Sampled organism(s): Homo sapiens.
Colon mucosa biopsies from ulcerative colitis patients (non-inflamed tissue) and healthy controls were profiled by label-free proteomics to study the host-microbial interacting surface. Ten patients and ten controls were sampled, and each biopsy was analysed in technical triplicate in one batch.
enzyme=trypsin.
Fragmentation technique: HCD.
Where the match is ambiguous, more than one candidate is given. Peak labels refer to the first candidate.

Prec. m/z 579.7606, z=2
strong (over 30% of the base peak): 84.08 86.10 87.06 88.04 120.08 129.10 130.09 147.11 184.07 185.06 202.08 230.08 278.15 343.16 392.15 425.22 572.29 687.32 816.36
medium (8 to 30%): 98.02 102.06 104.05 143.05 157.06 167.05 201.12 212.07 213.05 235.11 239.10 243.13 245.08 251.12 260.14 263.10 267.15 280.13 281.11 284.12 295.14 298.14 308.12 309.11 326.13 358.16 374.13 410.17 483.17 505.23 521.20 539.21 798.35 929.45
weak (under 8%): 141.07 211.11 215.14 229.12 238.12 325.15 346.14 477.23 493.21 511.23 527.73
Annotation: 230.08 = b_2, 86.10 = L/I immonium, 120.08 = F immonium, 278.15 = y_2, 202.08 = a_2, 88.04 = D immonium, 147.11 = y_1, 816.36 = y_6, 87.06 = a_1, 425.22 = y_3, 687.32 = y_5, 572.29 = y_4, 129.10 = y_1-H2O, 84.08 = K-NH3 immonium, 392.15 = internal EDF, 130.09 = y_1-NH3, 343.16 = b_3, 263.10 = internal DF, 929.45 = y_7, 201.12 = internal DL-CO, 410.17 = internal DFF, 798.35 = y_6-H2O, 358.16 = internal DLE, 245.08 = internal ED, 213.05 = b_2-NH3, 295.14 = internal FF, 104.05 = M immonium, 212.07 = b_2-H2O, 374.13 = internal EDF-H2O, 326.13 = b_3-NH3, 539.21 = internal EDFF, 235.11 = internal DF-CO, 267.15 = internal FF-CO, 243.13 = internal LE, 260.14 = y_2-H2O, 102.06 = E immonium, 505.23 = internal LEDF, 229.12 = internal DL, 325.15 = b_3-H2O, 215.14 = internal LE-CO
Rank 1: NDLEDFFMK
Reliability: secure, 99%
Other contenders: none in contention
Mods: none; Calculated mass: 1157.5063 Da; Precursor mass error: +0.3 ppm; Explained intensity: 79%; Backbone bonds with an ion: 7 of 8; Residues the ladder does not order: N1-D2